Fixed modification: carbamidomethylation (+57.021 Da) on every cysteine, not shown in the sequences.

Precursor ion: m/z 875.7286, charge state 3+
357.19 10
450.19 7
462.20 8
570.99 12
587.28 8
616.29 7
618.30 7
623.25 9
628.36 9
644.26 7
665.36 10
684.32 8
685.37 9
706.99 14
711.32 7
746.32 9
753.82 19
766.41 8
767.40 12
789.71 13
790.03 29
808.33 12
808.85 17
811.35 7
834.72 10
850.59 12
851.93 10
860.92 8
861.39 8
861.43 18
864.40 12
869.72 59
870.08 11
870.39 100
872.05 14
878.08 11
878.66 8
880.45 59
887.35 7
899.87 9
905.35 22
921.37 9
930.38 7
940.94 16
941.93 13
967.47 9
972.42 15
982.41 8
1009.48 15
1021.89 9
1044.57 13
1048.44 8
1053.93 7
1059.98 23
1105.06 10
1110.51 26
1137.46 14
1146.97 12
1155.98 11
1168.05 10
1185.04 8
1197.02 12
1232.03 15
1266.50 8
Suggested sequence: EEFTHTCPEDKEIENTYANVAK
Chance of being right: 90%
PTMs: only the fixed ones
Elemental formula: C112H169N29O42S
Error: -2.3 ppm
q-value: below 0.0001
Protein: Chloride intracellular channel protein 2 (CLIC2, O15247)
Position in protein: 223-244
Assigned peaks:
m/z 665.36: y6
m/z 766.41: y7
m/z 880.45: y8
m/z 1009.48: y9
m/z 860.92: y15++
m/z 940.94: y16++
m/z 1059.98: y18++
m/z 1110.51: y19++
m/z 644.26: b5
m/z 905.35: b7
m/z 808.85: b13++
m/z 930.38: b15++
m/z 851.93: y15-H2O++
m/z 887.35: b7-H2O
m/z 921.37: b15-H2O++
m/z 972.42: b16-NH3++
m/z 1053.93: b17-NH3++
m/z 869.72: p-H2O+++

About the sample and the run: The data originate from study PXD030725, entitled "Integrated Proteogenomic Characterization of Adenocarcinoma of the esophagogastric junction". In terms of species, the sample is from Homo sapiens. Sample conditions: material: esophagogastric junction tissue. Proteins were proteolysed with trypsin. Tandem mass spectra were obtained on autoflex.